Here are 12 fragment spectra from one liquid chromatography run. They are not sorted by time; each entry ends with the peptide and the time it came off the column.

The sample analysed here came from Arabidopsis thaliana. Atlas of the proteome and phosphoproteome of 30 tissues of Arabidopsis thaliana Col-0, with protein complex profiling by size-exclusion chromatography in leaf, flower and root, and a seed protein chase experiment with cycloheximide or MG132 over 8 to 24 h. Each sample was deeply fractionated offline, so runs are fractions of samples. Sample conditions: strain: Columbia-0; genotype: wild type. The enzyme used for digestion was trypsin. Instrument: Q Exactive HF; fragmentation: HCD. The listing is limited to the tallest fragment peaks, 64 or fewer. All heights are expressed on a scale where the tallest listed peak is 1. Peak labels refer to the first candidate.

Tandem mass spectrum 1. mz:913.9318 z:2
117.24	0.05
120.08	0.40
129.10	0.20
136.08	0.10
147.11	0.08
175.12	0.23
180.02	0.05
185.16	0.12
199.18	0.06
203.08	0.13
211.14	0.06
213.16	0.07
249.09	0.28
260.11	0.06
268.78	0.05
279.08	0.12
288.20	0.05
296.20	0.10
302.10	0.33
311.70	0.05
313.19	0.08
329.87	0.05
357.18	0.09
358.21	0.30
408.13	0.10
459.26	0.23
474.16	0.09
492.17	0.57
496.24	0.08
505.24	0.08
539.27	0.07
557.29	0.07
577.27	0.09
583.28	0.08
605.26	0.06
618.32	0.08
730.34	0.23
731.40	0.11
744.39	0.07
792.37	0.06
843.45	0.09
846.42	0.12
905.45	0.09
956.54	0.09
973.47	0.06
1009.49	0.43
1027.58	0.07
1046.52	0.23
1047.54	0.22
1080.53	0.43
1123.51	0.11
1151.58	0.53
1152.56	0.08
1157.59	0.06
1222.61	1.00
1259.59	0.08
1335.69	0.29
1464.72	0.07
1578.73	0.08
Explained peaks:
mz,ion
175.12,y1
505.24,y4
618.32,y5
731.40,y6
846.42,y7
1009.49,y8
1080.53,y9
1151.58,y10
1222.61,y11
1335.69,y12
1464.72,y13
249.09,b2
492.17,b4
605.26,b5
496.24,y8-H2O++
474.16,b4-H2O
357.18,internal NEI
136.08,imm. Y
Match: M(+15.99)TNEIAAAYDLLNTDR (high)
Another precursor seems to contribute: M(+15.99)MEEMEAIVDAVTPNK (2+), giving y1 147.11, b2 279.08, y3 358.21, b3 408.13, y4 459.26, y7 744.39, y9 956.54, y10 1027.58
RT (min): 96.3

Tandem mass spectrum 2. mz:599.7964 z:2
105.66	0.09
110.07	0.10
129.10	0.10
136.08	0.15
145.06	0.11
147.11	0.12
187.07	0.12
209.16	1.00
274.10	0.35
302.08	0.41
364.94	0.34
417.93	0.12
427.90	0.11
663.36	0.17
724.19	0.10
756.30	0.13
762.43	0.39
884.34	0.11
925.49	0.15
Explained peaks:
mz,ion
147.11,y1
663.36,y5
762.43,y6
925.49,y7
145.06,b2
274.10,b3
129.10,y1-H2O
110.07,imm. H
136.08,imm. Y
Match: SGEYVEHHLK (high)
RT (min): 23.2

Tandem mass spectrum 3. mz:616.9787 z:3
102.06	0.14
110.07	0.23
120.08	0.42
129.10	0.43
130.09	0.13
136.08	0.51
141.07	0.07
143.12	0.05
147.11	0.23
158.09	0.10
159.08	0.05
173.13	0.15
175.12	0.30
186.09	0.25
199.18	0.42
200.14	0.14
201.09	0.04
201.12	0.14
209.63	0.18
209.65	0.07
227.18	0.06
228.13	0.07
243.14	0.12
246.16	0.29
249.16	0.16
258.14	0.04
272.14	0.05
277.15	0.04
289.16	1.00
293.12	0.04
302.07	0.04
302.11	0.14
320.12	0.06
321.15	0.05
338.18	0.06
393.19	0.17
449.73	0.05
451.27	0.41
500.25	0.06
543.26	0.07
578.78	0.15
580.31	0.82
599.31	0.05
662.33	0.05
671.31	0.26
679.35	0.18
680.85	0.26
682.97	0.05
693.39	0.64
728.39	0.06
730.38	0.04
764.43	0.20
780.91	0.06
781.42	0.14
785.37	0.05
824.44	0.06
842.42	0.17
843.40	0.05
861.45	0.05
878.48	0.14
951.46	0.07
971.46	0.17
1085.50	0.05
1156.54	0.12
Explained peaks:
mz,ion
175.12,y1
338.18,y2
451.27,y3
580.31,y4
693.39,y5
764.43,y6
878.48,y7
186.09,b2
679.35,b7
842.42,b8
971.46,b9
1085.50,b10
543.26,b10++
1156.54,b11
578.78,b11++
321.15,y2-NH3
861.45,y7-NH3
662.33,b7-NH3
158.09,a2
243.14,internal LE
249.16,internal LY-CO
277.15,internal LY
293.12,internal YE
102.06,imm. E
110.07,imm. H
136.08,imm. Y
Match: ANVSHGLYENALELYR (high)
RT (min): 77.7

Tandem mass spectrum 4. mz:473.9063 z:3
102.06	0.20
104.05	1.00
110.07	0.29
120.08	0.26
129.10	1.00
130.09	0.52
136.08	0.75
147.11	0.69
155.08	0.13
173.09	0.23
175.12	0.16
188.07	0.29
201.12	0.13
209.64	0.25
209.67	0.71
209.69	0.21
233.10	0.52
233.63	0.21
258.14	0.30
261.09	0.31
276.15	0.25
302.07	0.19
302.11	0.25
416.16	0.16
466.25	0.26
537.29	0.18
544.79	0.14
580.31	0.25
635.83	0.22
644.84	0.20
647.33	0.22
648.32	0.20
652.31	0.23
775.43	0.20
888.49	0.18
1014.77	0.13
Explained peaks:
mz,ion
147.11,y1
276.15,y2
647.33,y5
775.43,y6
888.49,y7
544.79,y9++
580.31,y10++
644.84,y11++
261.09,b2
129.10,y1-H2O
130.09,y1-NH3
258.14,y2-H2O
635.83,y11-H2O++
233.10,a2
102.06,imm. E
104.05,imm. M
Match: MEAAELKELEEK (high)
RT (min): 57.6

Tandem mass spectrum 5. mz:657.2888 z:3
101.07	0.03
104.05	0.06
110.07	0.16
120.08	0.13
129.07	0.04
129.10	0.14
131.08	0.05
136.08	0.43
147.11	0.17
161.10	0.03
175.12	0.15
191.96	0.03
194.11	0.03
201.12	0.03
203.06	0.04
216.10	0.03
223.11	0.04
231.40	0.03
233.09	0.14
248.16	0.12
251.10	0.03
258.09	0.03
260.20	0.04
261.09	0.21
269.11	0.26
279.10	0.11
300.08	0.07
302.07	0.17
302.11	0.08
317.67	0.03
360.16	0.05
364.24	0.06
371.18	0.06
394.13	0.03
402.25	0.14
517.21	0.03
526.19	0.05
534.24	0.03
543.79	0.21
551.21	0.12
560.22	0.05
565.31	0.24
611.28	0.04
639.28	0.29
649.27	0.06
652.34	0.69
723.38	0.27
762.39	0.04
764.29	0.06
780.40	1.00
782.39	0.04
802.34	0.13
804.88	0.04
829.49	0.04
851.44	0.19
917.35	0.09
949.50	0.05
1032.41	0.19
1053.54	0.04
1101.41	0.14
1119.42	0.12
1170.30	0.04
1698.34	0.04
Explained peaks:
mz,ion
175.12,y1
402.25,y3
565.31,y4
652.34,y5
723.38,y6
780.40,y7
851.44,y8
269.11,b2
526.19,b4
639.28,b5
802.34,b6
917.35,b7
1032.41,b8
1119.42,b9
560.22,b9++
317.67,y5-H2O++
762.39,y7-H2O
1101.41,b9-H2O
551.21,b9-H2O++
611.28,a5
101.07,internal AG-CO
129.07,internal AG
203.06,internal DS
216.10,internal SAG
223.11,internal SY-CO
251.10,internal SY
258.09,internal PC(+57.02)
279.10,internal YD
371.18,internal PC(+57.02)L
394.13,internal YDD
534.24,internal PC(+57.02)LY
649.27,internal PC(+57.02)LYD
104.05,imm. M
110.07,imm. H
136.08,imm. Y
Match: MHPC(+57.02)LYDDSAGASYNLR (high)
RT (min): 61.7

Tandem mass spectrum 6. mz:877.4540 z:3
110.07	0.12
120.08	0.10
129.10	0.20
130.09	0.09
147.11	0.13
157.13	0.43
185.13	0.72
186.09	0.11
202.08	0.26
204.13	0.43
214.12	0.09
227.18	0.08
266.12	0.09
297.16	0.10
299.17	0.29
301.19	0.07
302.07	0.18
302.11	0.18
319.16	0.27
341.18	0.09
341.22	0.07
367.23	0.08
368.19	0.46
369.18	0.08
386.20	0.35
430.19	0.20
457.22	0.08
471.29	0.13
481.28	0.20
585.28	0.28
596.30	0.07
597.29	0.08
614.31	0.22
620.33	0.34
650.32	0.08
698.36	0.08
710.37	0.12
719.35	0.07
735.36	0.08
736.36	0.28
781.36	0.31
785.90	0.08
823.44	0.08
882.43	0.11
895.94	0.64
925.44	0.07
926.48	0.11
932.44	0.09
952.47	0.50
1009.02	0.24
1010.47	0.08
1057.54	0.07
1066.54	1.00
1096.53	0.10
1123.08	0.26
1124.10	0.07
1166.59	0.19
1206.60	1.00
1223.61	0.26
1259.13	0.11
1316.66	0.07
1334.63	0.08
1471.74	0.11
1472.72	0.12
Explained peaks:
mz,ion
147.11,y1
204.13,y2
319.16,y3
620.33,y6
735.36,y7
882.43,y8
1010.47,y9
1206.60,y11
1334.63,y12
1471.74,y13
736.36,y13++
785.90,y14++
895.94,y16++
952.47,y17++
1009.02,y18++
1066.54,y19++
1123.08,y20++
1166.59,y21++
1223.61,y22++
1259.13,y23++
185.13,b2
299.17,b3
386.20,b4
614.31,b6
129.10,y1-H2O
130.09,y1-NH3
1316.66,y12-H2O
1057.54,y19-H2O++
368.19,b4-H2O
369.18,b4-NH3
481.28,b5-H2O
596.30,b6-H2O
597.29,b6-NH3
710.37,b7-NH3
823.44,b8-NH3
157.13,a2
186.09,internal AN
202.08,internal NS
227.18,internal LI
266.12,internal HQ
430.19,internal NSID
457.22,internal GYVH
110.07,imm. H
120.08,imm. F
Match: IANSIDLIGYVHQPVQFDSTLDGK (high)
RT (min): 96.6

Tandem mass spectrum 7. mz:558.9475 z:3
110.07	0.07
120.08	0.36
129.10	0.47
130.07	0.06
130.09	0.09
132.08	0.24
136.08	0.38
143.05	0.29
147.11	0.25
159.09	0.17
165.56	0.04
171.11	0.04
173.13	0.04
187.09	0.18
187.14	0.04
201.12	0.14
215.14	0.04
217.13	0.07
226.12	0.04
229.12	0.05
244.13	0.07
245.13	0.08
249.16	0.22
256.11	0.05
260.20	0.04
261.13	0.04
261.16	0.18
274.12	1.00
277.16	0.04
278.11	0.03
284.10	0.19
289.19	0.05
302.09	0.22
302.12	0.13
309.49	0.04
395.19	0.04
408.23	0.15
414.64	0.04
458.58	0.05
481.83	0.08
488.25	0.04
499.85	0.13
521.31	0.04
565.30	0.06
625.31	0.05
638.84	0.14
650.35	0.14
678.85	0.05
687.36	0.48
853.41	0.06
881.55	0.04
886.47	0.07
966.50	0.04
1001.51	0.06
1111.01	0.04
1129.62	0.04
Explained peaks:
mz,ion
147.11,y1
261.16,y2
408.23,y3
521.31,y4
650.35,y5
886.47,y7
1001.51,y8
1129.62,y9
565.30,y9++
638.84,y10++
687.36,y11++
458.58,y11+++
302.12,b2
129.10,y1-H2O
130.09,y1-NH3
244.13,y2-NH3
678.85,y11-NH3++
284.10,b2-H2O
625.31,b10-H2O++
274.12,a2
201.12,internal VE-CO
217.13,internal PF-CO
229.12,internal VE
245.13,internal PF
488.25,internal PFKD
110.07,imm. H
120.08,imm. F
159.09,imm. W
Match: DWPFKDHVEIFNK (high)
RT (min): 82.2

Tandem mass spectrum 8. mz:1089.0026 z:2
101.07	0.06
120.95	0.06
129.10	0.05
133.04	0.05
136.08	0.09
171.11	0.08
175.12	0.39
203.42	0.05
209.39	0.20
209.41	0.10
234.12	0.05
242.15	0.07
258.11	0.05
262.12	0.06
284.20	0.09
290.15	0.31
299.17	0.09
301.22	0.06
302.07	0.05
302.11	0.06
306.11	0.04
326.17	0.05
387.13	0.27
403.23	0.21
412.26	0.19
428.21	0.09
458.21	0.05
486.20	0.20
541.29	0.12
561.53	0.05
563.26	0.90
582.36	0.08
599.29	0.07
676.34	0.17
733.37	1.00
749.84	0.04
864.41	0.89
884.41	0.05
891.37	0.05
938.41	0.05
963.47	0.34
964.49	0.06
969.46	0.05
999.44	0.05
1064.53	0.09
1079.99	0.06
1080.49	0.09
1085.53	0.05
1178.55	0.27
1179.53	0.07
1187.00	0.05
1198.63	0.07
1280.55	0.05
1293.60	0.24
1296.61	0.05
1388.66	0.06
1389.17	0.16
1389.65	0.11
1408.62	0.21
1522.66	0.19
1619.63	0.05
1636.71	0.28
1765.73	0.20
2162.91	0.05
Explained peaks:
mz,ion
175.12,y1
290.15,y2
403.23,y3
563.26,y4
676.34,y5
733.37,y6
864.41,y7
963.47,y8
1064.53,y9
1178.55,y10
1293.60,y11
1408.62,y12
1522.66,y13
1636.71,y14
1765.73,y15
171.11,b2
284.20,b3
412.26,b4
541.29,b5
884.41,b8
999.44,b9
938.41,y16-H2O++
1079.99,parent-H2O++
1080.49,parent-NH3++
242.15,internal LQ
258.11,internal QE
299.17,internal GLQ
428.21,internal GLQE
101.07,imm. Q
133.04,imm. C(cam)
Match: IGLQENNDDNTVMGLC(+57.02)IDR (high)
RT (min): 85.2

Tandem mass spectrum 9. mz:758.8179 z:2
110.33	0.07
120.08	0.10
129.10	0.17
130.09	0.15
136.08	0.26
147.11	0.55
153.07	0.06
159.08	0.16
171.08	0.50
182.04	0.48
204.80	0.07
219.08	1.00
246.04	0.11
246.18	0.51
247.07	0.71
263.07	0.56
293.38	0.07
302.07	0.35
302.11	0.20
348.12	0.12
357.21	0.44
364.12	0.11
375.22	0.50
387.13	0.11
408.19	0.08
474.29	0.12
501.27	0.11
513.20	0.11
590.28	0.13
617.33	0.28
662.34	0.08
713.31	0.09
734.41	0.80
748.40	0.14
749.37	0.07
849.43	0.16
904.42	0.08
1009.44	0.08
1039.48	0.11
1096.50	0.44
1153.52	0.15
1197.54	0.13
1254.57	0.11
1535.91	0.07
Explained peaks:
mz,ion
147.11,y1
246.18,y2
375.22,y3
474.29,y4
734.41,y6
849.43,y7
1096.50,y9
1153.52,y10
1254.57,y11
263.07,b2
364.12,b3
129.10,y1-H2O
130.09,y1-NH3
357.21,y3-H2O
159.08,internal TG
136.08,imm. Y
Match: DM(+15.99)TGSC(+57.02)DPYVEVK (high)
RT (min): 56.2

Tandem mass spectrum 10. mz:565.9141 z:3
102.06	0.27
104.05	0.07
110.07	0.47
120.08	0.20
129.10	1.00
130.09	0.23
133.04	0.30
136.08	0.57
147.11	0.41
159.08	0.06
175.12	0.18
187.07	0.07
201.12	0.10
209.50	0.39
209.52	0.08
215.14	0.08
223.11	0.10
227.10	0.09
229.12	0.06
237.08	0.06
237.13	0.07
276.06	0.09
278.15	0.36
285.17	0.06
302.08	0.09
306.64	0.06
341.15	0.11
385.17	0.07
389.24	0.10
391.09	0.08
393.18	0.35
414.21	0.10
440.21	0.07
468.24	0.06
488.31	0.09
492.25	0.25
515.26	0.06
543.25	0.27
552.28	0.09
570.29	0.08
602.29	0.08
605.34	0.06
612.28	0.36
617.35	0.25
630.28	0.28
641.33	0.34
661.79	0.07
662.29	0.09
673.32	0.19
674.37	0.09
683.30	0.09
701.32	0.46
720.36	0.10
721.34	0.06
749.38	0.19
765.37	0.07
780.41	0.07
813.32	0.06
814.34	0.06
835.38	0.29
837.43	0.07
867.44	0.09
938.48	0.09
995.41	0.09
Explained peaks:
mz,ion
147.11,y1
278.15,y2
393.18,y3
492.25,y4
720.36,y6
835.38,y7
995.41,y8
285.17,b2
414.21,b3
543.25,b4
630.28,b5
701.32,b6
129.10,y1-H2O
130.09,y1-NH3
612.28,b5-H2O
306.64,b5-H2O++
602.29,a5
673.32,a6
391.09,internal C(+57.02)DD
102.06,imm. E
104.05,imm. M
133.04,imm. C(cam)
Match: RQEESAC(+57.02)DDLVDMK (high)
RT (min): 50.5

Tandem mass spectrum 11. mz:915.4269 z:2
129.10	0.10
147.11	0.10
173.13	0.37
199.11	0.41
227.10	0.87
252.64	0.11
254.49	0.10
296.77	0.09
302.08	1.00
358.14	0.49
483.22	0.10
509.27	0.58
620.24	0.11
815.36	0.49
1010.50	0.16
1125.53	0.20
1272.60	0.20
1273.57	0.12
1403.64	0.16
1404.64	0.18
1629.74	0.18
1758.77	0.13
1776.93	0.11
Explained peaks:
mz,ion
147.11,y1
509.27,y4
1010.50,y8
1125.53,y9
1272.60,y10
1403.64,y11
1629.74,y13
815.36,y13++
129.10,y1-H2O
173.13,a2
358.14,internal PEM
620.24,internal PEMFD
1404.64,y11 isotope
Match: SLPEMFDDC(+57.02)IISFQK (high)
RT (min): 104.5

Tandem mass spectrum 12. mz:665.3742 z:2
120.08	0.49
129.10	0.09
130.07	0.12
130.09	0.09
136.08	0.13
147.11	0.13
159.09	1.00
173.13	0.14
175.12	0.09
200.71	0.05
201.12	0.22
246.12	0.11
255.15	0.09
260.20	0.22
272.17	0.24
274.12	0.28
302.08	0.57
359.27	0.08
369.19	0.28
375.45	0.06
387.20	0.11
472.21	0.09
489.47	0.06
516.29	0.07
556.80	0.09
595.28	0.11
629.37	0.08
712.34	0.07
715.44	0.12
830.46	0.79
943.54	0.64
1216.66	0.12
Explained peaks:
mz,ion
147.11,y1
260.20,y2
359.27,y3
715.44,y6
830.46,y7
943.54,y8
1216.66,y10
201.12,b2
387.20,b3
129.10,y1-H2O
130.09,y1-NH3
556.80,y9-NH3++
369.19,b3-H2O
712.34,b6-NH3
173.13,a2
246.12,internal SW-CO
274.12,internal SW
472.21,internal DNLE
159.09,imm. W
Match: LSWLDNLEVLK (high)
RT (min): 108.8